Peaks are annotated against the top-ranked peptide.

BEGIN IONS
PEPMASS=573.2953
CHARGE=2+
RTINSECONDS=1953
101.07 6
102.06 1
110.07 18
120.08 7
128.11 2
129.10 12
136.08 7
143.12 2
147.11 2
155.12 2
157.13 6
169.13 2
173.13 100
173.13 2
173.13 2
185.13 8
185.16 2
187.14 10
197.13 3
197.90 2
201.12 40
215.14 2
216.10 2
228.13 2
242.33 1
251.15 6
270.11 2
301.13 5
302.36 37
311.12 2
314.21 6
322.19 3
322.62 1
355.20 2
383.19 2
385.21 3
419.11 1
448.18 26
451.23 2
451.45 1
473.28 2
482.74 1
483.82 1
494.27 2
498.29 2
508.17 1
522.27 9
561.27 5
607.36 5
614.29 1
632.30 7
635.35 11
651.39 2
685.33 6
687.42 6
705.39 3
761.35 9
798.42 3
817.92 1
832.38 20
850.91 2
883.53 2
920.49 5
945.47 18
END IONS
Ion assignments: y2+ +YE 311.12, y3+ +H 448.18, y4+ +L 561.27, y5+ +A 632.30, y6+ +E 761.35, y7+ +A 832.38, y8+ +I 945.47, b2+ +TV 201.12, b3+ +I 314.21, y5-H2O+ 614.29, a2+ 173.13, internal IA-CO 157.13, internal IA 185.13, internal LH 251.15, internal HY 301.13, internal ALH 322.19, internal IAEA 385.21, internal EALH 451.23, imm. E 102.06, imm. H 110.07, imm. Y 136.08
Leading candidate: TVIAEALHYE [high]
Modified residues: none
Monoisotopic mass: 1144.5764 Da
Mass error: -0.3 ppm
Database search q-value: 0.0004
Measured neutral mass: 1144.576 Da
Order not shown by the fragments: T1-V2, Y9-E10

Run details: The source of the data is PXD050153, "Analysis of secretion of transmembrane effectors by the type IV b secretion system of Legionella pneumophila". The sample was taken from Legionella pneumophila. Digestion: trypsin. The peptide ions were fragmented by HCD; the mass spectrometer was Q Exactive.